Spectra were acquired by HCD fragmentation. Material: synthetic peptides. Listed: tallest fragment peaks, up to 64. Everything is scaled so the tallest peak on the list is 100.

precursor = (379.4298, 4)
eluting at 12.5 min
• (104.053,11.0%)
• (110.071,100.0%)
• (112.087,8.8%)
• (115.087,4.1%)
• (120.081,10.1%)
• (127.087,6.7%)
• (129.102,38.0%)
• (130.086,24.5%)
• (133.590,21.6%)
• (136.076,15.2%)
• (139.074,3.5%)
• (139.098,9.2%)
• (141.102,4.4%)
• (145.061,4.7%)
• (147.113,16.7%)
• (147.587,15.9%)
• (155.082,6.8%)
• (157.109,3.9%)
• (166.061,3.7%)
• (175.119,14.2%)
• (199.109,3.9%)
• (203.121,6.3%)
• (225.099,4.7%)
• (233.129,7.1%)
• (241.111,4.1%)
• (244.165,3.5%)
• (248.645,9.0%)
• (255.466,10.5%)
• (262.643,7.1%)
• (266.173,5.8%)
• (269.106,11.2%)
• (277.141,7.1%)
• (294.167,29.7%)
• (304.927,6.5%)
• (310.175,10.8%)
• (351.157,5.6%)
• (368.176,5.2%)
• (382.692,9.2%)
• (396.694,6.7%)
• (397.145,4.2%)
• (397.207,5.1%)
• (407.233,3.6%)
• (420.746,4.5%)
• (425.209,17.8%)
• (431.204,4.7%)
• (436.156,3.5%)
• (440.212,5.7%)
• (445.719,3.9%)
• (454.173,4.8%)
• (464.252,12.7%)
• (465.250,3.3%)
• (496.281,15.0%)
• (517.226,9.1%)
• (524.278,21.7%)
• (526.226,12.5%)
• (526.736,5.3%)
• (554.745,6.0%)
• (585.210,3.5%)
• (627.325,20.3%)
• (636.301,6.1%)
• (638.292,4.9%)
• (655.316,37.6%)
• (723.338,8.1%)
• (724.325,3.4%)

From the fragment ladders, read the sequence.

The precursor ion at m/z 379.4298 carries charge 4+, so its neutral mass is 1513.690 Da.

y ions, from the C-terminus, starting at water plus a proton (19.018):
y1 147.113: +128.095 = K
y2 310.175: +163.062 = Y
y3 407.233: +97.058 = P
y4 464.252: +57.019 = G
y6 636.301: +172.049 = a mass that would fit D + G
y7 723.338: +87.037 = S
Last y ion to MH+: 791.36 = a gap, not read here

b series, read from the N-terminus, starting from a proton (1.007):
b2 294.167: +293.160 = a mass that would fit H + R
b3 425.209: +131.042 = M
b4 524.278: +99.069 = V
b5 655.316: +131.038 = M

From b 655.316, y 723.338 and the neutral mass: 137.05 = H

What the steps support is <293.160>MVMHS<172.049>GPYK; they leave the rest open.

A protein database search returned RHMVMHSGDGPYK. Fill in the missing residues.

293.160 = RH (calculated 293.160)
172.049 = GD (calculated 172.048)
Peptide mass: 1513.692 Da (calculated).

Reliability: 0.99
Identified fragments: 147.113 = y1, 310.175 = y2, 407.233 = y3, 464.252 = y4, 636.301 = y6, 723.338 = y7, 294.167 = b2, 147.587 = b2^2+, 425.209 = b3, 524.278 = b4, 262.643 = b4^2+, 655.316 = b5, 396.694 = b6^2+, 440.212 = b7^2+, 526.226 = b9^2+, 351.157 = b9^3+, 554.745 = b10^2+, 129.102 = y1-H2O, 130.086 = y1-NH3, 277.141 = b2-NH3, 139.074 = b2-NH3^2+, 638.292 = b5-NH3, 431.204 = b7-H2O^2+, 517.226 = b9-H2O^2+, 266.173 = a2, 397.207 = a3, 496.281 = a4, 627.325 = a5, 127.087 = internal-GP-CO, 145.061 = internal-SG, 155.082 = internal-GP, 225.099 = internal-HS, 241.111 = internal-HM-CO, 269.106 = internal-HM, 368.176 = internal-HMV, 397.145 = internal-HSGD, 104.053 = immonium M, 110.071 = immonium H, 112.087 = immonium R-NH3, 136.076 = immonium Y